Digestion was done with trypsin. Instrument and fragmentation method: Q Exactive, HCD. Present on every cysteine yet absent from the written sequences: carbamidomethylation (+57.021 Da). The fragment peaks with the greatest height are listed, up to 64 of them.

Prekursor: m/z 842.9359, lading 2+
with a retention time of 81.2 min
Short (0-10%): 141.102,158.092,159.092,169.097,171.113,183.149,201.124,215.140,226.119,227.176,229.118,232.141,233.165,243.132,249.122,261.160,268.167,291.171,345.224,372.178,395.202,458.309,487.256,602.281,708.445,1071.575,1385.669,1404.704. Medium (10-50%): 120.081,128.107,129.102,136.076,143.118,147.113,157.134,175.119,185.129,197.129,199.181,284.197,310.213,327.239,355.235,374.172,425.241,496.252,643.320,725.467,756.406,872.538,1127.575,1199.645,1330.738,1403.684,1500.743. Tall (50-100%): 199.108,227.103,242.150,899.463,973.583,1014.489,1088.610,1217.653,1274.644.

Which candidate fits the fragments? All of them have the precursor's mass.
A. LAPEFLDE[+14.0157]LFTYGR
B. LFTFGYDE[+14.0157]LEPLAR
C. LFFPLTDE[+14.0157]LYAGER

Result: A, LAPEFLDE[+14.0157]LFTYGR.

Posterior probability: 0.90
Fragment assignments: {"y1": 175.119, "y2": 232.141, "y3": 395.202, "y4": 496.252, "y5": 643.320, "y6": 756.406, "y7": 899.463, "y8": 1014.489, "y9": 1127.575, "y10": 1274.644, "y11": 1403.684, "y12": 1500.743, "b2": 185.129, "y1-NH3": 158.092, "y11-H2O": 1385.669, "a2": 157.134, "LDE[+14.0157] internal": 372.178, "PEF internal": 374.172, "PEFL internal": 487.256, "PEFLD internal": 602.281, "imm(F)": 120.081, "imm(Y)": 136.076}